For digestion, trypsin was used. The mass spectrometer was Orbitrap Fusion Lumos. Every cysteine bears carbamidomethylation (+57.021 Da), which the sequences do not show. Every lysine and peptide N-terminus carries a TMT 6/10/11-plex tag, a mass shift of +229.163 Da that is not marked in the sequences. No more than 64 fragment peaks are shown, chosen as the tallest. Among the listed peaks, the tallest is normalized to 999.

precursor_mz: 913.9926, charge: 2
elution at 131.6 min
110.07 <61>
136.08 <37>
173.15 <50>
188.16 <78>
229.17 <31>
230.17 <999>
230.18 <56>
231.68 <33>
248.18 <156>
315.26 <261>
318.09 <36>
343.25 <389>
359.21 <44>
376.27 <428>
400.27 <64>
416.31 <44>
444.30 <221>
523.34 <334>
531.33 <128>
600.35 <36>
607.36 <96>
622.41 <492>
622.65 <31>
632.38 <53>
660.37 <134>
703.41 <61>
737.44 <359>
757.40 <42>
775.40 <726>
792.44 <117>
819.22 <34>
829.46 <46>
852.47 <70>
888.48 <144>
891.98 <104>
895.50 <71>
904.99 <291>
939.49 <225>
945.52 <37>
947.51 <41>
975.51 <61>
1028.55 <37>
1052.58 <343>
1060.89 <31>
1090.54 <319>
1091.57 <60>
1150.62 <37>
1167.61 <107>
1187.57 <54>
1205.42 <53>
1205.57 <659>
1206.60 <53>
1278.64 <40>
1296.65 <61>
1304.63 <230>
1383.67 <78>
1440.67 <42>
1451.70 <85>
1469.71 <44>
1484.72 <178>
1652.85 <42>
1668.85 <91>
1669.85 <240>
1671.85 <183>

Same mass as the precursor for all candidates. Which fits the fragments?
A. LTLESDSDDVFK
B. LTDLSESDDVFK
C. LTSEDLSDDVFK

C

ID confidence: 0.99
Identified fragments: 376.27 -> y1, 523.34 -> y2, 622.41 -> y3, 737.44 -> y4, 852.47 -> y5, 939.49 -> y6, 1052.58 -> y7, 1167.61 -> y8, 1296.65 -> y9, 1383.67 -> y10, 1484.72 -> y11, 343.25 -> b1, 444.30 -> b2, 531.33 -> b3, 660.37 -> b4, 775.40 -> b5, 888.48 -> b6, 975.51 -> b7, 1090.54 -> b8, 1205.57 -> b9, 1304.63 -> b10, 1451.70 -> b11, 1278.64 -> y9-H2O, 757.40 -> b5-H2O, 1187.57 -> b9-H2O, 315.26 -> a1, 416.31 -> a2, 632.38 -> a4, 904.99 -> p-H2O²⁺, 318.09 -> int. SDD, 230.17 -> cleaved tag